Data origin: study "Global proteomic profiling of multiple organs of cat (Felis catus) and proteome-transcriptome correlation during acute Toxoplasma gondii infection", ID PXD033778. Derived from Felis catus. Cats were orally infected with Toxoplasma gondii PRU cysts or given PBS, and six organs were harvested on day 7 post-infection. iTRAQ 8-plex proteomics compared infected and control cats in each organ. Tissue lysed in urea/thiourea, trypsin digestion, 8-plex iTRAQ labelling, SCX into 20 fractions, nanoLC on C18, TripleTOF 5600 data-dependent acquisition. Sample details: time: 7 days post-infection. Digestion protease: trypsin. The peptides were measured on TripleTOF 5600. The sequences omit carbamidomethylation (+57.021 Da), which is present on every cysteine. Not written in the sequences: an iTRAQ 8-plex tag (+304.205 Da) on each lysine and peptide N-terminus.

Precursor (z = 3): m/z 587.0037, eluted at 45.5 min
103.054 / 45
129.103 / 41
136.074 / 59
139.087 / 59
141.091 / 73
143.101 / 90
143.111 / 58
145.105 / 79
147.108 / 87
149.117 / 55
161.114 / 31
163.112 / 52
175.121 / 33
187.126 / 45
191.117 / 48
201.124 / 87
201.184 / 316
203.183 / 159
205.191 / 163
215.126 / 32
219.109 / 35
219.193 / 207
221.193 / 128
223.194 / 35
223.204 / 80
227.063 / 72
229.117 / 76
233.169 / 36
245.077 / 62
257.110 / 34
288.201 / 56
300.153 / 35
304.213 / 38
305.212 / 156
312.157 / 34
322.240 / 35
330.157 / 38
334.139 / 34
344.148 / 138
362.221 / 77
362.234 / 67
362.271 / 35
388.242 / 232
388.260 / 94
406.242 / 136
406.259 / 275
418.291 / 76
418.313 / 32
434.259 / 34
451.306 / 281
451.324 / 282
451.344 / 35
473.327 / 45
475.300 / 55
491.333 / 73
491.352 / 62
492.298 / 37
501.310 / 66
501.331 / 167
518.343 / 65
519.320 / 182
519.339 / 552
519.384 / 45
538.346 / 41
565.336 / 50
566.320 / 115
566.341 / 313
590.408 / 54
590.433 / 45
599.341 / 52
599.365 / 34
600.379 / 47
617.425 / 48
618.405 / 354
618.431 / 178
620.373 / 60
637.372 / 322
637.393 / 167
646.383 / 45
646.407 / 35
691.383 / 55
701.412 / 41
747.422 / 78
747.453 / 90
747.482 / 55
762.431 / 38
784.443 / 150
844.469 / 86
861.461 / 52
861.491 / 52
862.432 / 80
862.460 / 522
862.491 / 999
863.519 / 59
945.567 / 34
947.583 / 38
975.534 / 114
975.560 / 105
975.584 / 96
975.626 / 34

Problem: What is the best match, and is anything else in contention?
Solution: TLVEDLFADK - 0.99

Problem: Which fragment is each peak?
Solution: 305.212 is intact tag, 334.139 is int. FAD, 406.259 is b1, 451.324 is y1, 491.352 is a2, 501.331 is b2-H2O, 519.339 is b2, 566.341 is y2, 590.408 is a3, 618.405 is b3, 637.372 is y3, 747.453 is b4, 784.443 is y4, 844.469 is b5-H2O, 862.491 is b5, 975.560 is b6

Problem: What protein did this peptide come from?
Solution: U5 small nuclear ribonucleoprotein 200 kDa helicase (SNRNP200, A0ABI7YFE0), residues 795 to 804.

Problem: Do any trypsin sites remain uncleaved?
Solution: None present.

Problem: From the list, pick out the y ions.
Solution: y1, y2, y3 and y4.

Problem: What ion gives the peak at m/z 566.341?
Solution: The peak at m/z 566.341 is y2: the last 2 residues (DK), charge 1+.